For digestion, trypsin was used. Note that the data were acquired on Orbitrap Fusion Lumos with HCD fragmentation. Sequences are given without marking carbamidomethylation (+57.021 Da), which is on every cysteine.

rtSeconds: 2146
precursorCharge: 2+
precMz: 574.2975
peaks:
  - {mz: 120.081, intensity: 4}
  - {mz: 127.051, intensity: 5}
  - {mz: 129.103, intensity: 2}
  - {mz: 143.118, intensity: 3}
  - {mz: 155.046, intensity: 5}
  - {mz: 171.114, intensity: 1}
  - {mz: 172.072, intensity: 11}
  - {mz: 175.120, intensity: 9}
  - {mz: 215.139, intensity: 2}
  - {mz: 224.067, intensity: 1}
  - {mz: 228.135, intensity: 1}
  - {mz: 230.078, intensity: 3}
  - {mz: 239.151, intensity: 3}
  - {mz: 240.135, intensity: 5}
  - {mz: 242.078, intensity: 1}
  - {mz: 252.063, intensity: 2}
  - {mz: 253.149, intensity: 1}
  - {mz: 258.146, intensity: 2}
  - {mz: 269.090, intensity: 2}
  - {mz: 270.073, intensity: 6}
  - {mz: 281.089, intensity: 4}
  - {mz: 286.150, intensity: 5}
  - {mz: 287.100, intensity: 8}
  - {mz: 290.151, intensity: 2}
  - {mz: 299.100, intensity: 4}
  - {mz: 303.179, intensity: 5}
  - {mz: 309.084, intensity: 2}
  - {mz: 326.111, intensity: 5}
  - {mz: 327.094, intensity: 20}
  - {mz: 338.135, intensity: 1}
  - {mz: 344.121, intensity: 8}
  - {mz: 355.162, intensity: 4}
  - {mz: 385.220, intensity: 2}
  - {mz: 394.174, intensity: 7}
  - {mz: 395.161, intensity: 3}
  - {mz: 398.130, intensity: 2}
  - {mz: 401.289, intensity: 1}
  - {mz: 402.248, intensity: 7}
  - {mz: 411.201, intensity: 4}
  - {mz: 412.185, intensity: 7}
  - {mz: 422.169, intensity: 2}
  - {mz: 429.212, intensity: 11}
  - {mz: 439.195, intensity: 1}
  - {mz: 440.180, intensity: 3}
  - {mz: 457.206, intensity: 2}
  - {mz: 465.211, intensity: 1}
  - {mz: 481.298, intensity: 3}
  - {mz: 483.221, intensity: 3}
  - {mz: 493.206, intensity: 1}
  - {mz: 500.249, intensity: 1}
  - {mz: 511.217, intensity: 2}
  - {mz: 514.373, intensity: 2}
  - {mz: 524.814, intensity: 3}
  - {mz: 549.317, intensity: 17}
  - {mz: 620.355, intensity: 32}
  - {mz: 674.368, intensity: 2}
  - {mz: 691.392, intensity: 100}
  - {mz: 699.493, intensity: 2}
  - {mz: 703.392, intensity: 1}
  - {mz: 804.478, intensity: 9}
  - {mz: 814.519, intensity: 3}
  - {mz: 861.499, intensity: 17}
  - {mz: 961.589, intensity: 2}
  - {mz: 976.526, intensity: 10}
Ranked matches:
1) GNDGIAAFVQR [0.99]
Modifications: none | Calculated mass: 1146.5782 Da | Mass error: +2.0 ppm | Intensity explained: 78% | Bond coverage: 9 of 10 | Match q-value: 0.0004 | Order not fixed by the main ion series: G1-N2
Explained peaks:
120.081,immonium F
143.118,int. GI-CO
155.046,b2-NH3
171.114,int. GI
172.072,b2
175.120,y1
228.135,int. VQ
230.078,int. ND
269.090,b3-H2O
270.073,b3-NH3
286.150,y2-NH3
287.100,b3
290.151,int. AAF
303.179,y2
326.111,b4-H2O
327.094,b4-NH3
344.121,b4
385.220,y3-NH3
402.248,y3
429.212,a5
439.195,b5-H2O
440.180,b5-NH3
457.206,b5
511.217,b6-NH3
549.317,y4
620.355,y5
674.368,y6-NH3
691.392,y6
804.478,y7
861.499,y8
976.526,y9